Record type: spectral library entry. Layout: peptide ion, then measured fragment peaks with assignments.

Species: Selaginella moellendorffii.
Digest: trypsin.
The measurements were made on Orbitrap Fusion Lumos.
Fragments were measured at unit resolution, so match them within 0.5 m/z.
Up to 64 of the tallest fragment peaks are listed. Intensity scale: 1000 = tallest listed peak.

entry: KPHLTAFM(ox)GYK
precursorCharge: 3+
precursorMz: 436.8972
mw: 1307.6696
peaks:
  425.6: 1000
  431.2: 534  # precursor-H2O+++
  646.7: 199
  542.6: 183  # y9++
  410.1: 171
  591.1: 160  # y10++
  343.5: 137
  732.5: 123  # y6
  584.2: 117
  416.0: 115
  541.5: 112
  417.1: 100
  404.7: 94
  661.4: 89  # y5
  582.2: 87  # b10++ or y10-H2O++
  485.0: 83
  427.6: 81
  389.8: 76
  574.5: 73
  514.4: 63  # y4
  733.5: 57  # y6 isotope
  428.5: 56
  367.3: 53  # y3
  280.7: 51
  359.9: 51
  371.4: 51
  407.6: 48
  331.4: 45
  460.4: 44
  573.3: 43
  507.6: 42
  833.6: 42  # y7
  419.4: 39
  474.0: 38
  662.4: 38  # y5 isotope
  689.5: 38
  398.4: 37
  685.6: 37
  533.6: 36
  570.5: 36
  631.5: 35
  226.3: 34  # b2
  404.0: 34
  324.5: 34
  647.6: 32
  376.0: 32
  476.5: 30  # b4
  575.5: 29
  559.4: 29
  592.0: 28
  517.4: 28
  516.5: 27
  316.4: 27
  359.2: 26
  271.6: 26
  366.6: 25
  363.4: 25  # b3
  345.4: 24
  463.3: 24
  344.3: 24
  543.4: 23
  703.6: 23
  461.4: 23
  632.6: 23
Posterior probability: 99%

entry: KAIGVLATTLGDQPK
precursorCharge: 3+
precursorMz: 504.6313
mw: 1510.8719
peaks:
  492.9: 1000
  544.4: 773  # y5
  485.1: 487  # b10++
  476.1: 479  # b10-H2O++
  780.6: 244
  495.2: 224
  781.6: 185
  419.5: 164  # b9-H2O++
  657.5: 144  # y6
  545.4: 141  # y5 isotope
  635.2: 132  # b13++
  487.2: 119  # y4
  496.0: 109
  486.1: 108
  855.7: 107  # b9
  484.1: 100
  470.8: 96
  469.5: 74
  428.5: 69
  494.1: 66
  571.8: 58
  471.6: 57
  658.4: 57  # y6 isotope
  498.1: 56
  498.7: 55
  782.6: 55
  227.3: 49
  482.5: 48
  653.6: 48  # b7
  683.7: 48
  651.5: 47
  329.3: 46
  462.1: 43
  522.4: 42  # y10++
  489.6: 41
  626.2: 41
  758.6: 36  # y7
  652.5: 35
  199.3: 35
  477.0: 34
  492.0: 34
  488.4: 34  # y4 isotope
  378.0: 33
  636.1: 32
  570.8: 30
  497.1: 30
  754.8: 29
  440.0: 28
  816.6: 27
  546.5: 27
  837.7: 26
  730.6: 25
  379.9: 25  # y7++
  356.4: 25
  856.7: 24  # b9 isotope
  452.6: 24
  823.6: 22
  467.0: 22
  244.3: 22
  447.5: 22
  817.6: 21
  466.0: 20  # y9++
  410.5: 20
  430.3: 20
Posterior probability: 99%